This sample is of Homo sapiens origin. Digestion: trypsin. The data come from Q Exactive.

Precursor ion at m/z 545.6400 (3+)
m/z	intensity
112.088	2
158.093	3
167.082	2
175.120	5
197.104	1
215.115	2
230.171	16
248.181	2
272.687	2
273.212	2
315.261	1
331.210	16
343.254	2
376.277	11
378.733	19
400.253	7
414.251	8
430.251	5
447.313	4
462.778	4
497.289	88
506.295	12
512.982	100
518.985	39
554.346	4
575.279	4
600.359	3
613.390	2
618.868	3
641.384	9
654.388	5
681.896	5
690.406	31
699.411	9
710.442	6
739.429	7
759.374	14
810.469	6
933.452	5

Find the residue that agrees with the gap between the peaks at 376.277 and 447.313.
Gap of 71.036 observed, consistent with residue mass 71.037 for alanine (A).

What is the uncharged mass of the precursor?
It comes to 1633.898 Da, via (m/z − 1.00728) × 3.

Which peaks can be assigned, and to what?
376.277 is y1 +K(+229.16), 447.313 is y2 +A, 272.687 is y3^2 +P, 430.251 is b2 +(+229.16)-AE, 600.359 is b4 +LG, 378.733 is b5^2 +R, 414.251 is b6^2 +A, 462.778 is b7^2 +P, 613.390 is y4-H3PO4, 710.442 is y5-H3PO4, 554.346 is y9-H3PO4^2, 618.868 is y10-H3PO4^2, 739.429 is b5-NH3, 810.469 is b6-NH3, 497.289 is b8-H3PO4^2, 273.212 is a1, 512.982 is p-H3PO4^3, 112.088 is Imm-R-NH3, 230.171 is whole tag

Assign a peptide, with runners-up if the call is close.
- (+229.16)-AELGRAPS(+79.97)PAK(+229.16)	high, 99%